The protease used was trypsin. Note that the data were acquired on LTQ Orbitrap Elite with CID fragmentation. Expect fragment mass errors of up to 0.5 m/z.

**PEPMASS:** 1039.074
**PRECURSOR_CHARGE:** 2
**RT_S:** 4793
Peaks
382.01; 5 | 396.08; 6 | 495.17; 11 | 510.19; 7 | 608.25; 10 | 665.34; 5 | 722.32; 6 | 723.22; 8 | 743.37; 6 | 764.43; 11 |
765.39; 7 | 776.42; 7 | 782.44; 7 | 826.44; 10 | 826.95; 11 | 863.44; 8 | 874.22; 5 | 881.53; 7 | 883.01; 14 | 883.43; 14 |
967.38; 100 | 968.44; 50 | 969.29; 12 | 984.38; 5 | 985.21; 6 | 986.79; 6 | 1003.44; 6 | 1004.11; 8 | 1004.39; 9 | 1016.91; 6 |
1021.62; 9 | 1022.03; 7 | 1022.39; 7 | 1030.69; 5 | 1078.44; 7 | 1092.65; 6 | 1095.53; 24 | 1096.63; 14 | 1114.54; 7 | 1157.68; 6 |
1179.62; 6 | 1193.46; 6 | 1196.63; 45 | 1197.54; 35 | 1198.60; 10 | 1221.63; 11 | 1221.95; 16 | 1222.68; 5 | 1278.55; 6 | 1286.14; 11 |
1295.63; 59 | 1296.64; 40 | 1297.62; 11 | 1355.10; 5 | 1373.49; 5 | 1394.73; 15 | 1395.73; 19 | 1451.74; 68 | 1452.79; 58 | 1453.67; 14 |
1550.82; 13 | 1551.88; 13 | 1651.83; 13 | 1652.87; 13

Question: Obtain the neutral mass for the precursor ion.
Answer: 2076.133 Da, where the mass equals 2 times (m/z − 1.00728).

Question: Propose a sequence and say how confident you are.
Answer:
- AAGILTVGVVTKPFTFEGNR, 99%

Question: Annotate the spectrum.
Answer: 608.25 (b7-H2O); 665.34 (b8-H2O); 723.22 (y6); 764.43 (b9-H2O); 782.44 (b9); 826.44 (y15 2+); 863.44 (b10-H2O); 881.53 (b10); 883.01 (y16 2+); 967.38 (y8); 968.44 (y8 isotope); 1003.44 (y19 2+); 1078.44 (y9-NH3); 1092.65 (b12-H2O); 1095.53 (y9); 1096.63 (y9 isotope); 1179.62 (y10-NH3); 1196.63 (y10); 1197.54 (y10 isotope); 1278.55 (y11-NH3); 1295.63 (y11); 1296.64 (y11 isotope); 1394.73 (y12); 1451.74 (y13); 1452.79 (y13 isotope); 1550.82 (y14); 1551.88 (y14 isotope); 1651.83 (y15); 1652.87 (y15 isotope)

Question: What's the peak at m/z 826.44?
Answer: The ion at m/z 826.44 is y15 2+, corresponding to the last 15 residues (TVGVVTKPFTFEGNR), charge 2+.

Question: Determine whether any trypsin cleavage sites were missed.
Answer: No missed sites.

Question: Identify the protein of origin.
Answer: Cell division protein FtsZ (ftsZ, A0A7Z0E3Y6, Rhizobium leguminosarum), residues 124 to 143 (shared; other genes: 1).

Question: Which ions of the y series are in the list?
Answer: y6, y8, y9, y10, y11, y12, y13, y14, y15, y16 and y19.